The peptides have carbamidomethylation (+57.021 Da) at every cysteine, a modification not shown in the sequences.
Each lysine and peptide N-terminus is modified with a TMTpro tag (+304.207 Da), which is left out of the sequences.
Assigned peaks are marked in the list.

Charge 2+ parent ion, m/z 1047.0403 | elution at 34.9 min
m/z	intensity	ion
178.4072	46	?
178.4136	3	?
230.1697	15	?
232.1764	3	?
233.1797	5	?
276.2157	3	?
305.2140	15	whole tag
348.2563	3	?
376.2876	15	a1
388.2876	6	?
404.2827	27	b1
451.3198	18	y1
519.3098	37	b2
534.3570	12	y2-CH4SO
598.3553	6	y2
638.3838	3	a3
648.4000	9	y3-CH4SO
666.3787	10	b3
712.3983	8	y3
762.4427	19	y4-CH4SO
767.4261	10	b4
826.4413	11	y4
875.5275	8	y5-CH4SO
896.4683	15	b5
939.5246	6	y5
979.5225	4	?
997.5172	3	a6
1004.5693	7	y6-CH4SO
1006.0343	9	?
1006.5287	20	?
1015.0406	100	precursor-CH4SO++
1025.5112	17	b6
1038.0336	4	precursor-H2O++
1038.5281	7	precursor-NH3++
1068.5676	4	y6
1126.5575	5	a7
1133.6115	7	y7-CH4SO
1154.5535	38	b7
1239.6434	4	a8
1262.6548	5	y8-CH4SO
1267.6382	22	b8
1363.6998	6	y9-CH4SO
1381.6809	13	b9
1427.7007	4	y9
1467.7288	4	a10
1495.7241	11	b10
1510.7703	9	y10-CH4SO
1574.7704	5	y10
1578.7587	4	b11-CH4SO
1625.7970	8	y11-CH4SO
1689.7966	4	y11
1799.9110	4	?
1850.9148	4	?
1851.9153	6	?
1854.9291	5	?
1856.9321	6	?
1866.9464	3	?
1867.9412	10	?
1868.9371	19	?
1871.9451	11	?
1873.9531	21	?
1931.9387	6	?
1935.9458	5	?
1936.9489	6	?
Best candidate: VDFTEEEINNM[+15.9949]K
Match confidence: 0.99
Modifications: oxidation on M11
Calculated mass: 2092.0644 Da
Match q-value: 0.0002
Protein's organism: Homo sapiens
Order taken from the database: none

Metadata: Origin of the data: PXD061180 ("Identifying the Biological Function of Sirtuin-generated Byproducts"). Sample organism: Homo sapiens. Recorded for this sample: strain: HCT116; material: cell lysate; extract: soluble fraction after 48-58 °C heat gradient; multiplexed treatments: water control, O-acetyl-ADP-ribose, ADP-ribose, nicotinamide, NAD, AMP (1 mM each). Digestion enzyme: trypsin. MS instrument: Orbitrap Fusion Lumos | fragmentation: HCD.